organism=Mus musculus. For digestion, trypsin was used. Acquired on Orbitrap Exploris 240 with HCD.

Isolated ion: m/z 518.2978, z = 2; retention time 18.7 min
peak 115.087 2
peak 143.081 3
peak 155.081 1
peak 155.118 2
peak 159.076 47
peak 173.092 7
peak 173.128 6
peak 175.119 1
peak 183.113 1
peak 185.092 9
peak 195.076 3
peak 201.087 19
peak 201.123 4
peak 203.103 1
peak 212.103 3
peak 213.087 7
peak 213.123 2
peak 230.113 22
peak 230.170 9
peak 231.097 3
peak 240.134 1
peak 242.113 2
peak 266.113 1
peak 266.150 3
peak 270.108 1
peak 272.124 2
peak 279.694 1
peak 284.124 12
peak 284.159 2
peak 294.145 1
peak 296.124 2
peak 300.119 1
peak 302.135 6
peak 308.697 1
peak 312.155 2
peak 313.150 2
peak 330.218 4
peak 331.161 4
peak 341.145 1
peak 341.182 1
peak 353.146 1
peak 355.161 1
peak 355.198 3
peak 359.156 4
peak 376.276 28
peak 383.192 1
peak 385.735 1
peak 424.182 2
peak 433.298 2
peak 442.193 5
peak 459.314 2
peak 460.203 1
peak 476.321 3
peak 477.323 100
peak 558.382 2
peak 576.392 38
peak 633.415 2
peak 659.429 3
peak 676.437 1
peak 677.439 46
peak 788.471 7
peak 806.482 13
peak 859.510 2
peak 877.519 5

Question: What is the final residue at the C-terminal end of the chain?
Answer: Lysine (K).

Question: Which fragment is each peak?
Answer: 376.276 (y1 +K[TMT6plex]), 477.323 (y2 +T), 576.392 (y3 +V), 677.439 (y4 +T), 806.482 (y5 +E), 877.519 (y6 +A), 159.076 (b2 +SA), 230.113 (b3 +A), 359.156 (b4 +E), 460.203 (b5 +T), 459.314 (y2-H2O), 558.382 (y3-H2O), 659.429 (y4-H2O), 330.218 (y4-H2O^2+), 788.471 (y5-H2O), 859.510 (y6-H2O), 212.103 (b3-H2O), 341.145 (b4-H2O), 442.193 (b5-H2O), 331.161 (a4), 115.087 (int AA-CO), 143.081 (int AA), 173.092 (int AE-CO), 173.128 (int TV-CO), 183.113 (int TV-H2O), 201.087 (int AE), 201.123 (int TV), 203.103 (int ET-CO), 213.087 (int ET-H2O), 231.097 (int ET), 272.124 (int AAE), 284.124 (int AET-H2O), 302.135 (int AET), 230.170 (whole tag)

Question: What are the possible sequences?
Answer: SAAETVTK[TMT6plex]
Assignment confidence: 99%
Lower-ranked matches: -

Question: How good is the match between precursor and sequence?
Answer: The deviation from the calculated m/z of 518.2978 is 0.0 ppm.

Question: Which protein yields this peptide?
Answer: 10 kDa heat shock protein, mitochondrial (Hspe1, Q64433), residues 21 to 28 (shared; other genes: 1).

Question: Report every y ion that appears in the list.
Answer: y1, y2, y3, y4, y5 and y6.

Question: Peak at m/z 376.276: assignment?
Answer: That peak, m/z 376.276, is y1: the last residue (K), charge 1+.